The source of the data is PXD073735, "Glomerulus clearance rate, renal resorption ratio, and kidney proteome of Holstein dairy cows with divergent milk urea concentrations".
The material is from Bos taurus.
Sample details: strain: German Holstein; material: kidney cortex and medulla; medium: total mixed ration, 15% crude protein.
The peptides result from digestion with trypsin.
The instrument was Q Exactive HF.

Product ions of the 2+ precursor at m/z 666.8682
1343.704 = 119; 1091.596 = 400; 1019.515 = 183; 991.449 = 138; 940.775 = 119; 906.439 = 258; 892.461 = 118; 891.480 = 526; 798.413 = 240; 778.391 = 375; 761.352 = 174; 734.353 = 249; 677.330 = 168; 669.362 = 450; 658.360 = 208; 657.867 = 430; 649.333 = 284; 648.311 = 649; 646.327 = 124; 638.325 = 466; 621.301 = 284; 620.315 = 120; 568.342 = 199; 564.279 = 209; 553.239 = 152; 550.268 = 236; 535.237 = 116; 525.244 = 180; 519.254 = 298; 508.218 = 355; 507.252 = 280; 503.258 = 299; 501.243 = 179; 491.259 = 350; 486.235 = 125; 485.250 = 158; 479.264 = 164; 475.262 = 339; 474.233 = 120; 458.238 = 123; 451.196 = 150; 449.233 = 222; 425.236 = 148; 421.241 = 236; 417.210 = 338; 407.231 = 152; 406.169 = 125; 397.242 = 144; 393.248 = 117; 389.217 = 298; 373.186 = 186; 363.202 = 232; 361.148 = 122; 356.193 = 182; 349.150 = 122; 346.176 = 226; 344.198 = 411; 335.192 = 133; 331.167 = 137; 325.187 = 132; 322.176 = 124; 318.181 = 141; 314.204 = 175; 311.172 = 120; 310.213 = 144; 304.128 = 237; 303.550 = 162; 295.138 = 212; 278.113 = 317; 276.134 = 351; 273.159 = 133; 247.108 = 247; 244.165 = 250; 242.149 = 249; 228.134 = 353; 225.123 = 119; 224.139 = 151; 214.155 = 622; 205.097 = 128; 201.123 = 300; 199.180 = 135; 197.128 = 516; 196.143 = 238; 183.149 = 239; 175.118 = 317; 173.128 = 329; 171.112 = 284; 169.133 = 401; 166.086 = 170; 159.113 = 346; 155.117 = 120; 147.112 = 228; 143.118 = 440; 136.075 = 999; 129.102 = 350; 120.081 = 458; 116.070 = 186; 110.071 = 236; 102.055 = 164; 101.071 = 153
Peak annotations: 147.112 -> y1, 335.192 -> y3, 449.233 -> y4, 778.391 -> y7, 891.480 -> y8, 1091.596 -> y10, 242.149 -> b2, 129.102 -> y1-18, 224.139 -> b2-18, 225.123 -> b2-17, 311.172 -> b3-18, 425.236 -> b4-17, 101.071 -> a1, 214.155 -> a2, 657.867 -> parent-18(2+), 658.360 -> parent-17(2+), 102.055 -> imm(E)
Proposed peptide: QISILESINTSK
Confidence: high
Lower-ranked matches: none close
Modified residues: none
Calculated mass: 1331.7296 Da
Error: -5.8 ppm
Intensity explained: 19%
From protein: E3 UFM1-protein ligase 1 (UFL1, A1A4I9)